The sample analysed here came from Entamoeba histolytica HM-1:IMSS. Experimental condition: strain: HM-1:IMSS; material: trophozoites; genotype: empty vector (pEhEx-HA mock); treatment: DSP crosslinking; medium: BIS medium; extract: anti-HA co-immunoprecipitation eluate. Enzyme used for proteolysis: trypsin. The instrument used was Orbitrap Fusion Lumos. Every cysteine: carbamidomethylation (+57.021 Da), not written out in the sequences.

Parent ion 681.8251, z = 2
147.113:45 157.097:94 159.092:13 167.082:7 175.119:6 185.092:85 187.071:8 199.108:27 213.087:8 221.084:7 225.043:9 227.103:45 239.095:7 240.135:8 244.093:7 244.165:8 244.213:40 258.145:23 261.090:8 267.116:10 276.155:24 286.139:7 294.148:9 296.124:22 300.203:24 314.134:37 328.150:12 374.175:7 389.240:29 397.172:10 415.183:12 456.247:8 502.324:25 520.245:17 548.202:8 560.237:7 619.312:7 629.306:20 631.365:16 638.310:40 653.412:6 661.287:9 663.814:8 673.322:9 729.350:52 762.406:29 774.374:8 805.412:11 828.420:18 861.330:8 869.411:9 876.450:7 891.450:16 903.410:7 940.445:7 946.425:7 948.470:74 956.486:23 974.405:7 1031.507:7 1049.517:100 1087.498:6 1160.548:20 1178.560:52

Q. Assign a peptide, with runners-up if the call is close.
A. SPETGEMELLEK
P(correct): 0.99

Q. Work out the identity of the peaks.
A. 147.113 (y1); 157.097 (a2); 167.082 (b2-H2O); 185.092 (b2); 187.071 (internal GE); 199.108 (internal PE-CO); 227.103 (internal PE); 258.145 (y2-H2O); 261.090 (internal EM); 276.155 (y2); 286.139 (a3); 296.124 (b3-H2O); 314.134 (b3); 328.150 (internal PET); 374.175 (internal MEL); 389.240 (y3); 397.172 (b4-H2O); 415.183 (b4); 502.324 (y4); 629.306 (y11-H2O²⁺); 631.365 (y5); 638.310 (y11²⁺); 762.406 (y6); 861.330 (b8); 891.450 (y7); 948.470 (y8); 974.405 (b9); 1031.507 (y9-H2O); 1049.517 (y9); 1087.498 (b10); 1160.548 (y10-H2O); 1178.560 (y10)

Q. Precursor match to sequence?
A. With a calculated m/z of 681.8265, the error comes to -2.1 ppm.

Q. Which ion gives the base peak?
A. The signal at m/z 1049.517 is annotated y9: the last 9 residues (TGEMELLEK), charge 1+.

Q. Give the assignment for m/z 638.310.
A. The peak at m/z 638.310 is y11²⁺: the last 11 residues (PETGEMELLEK), charge 2+.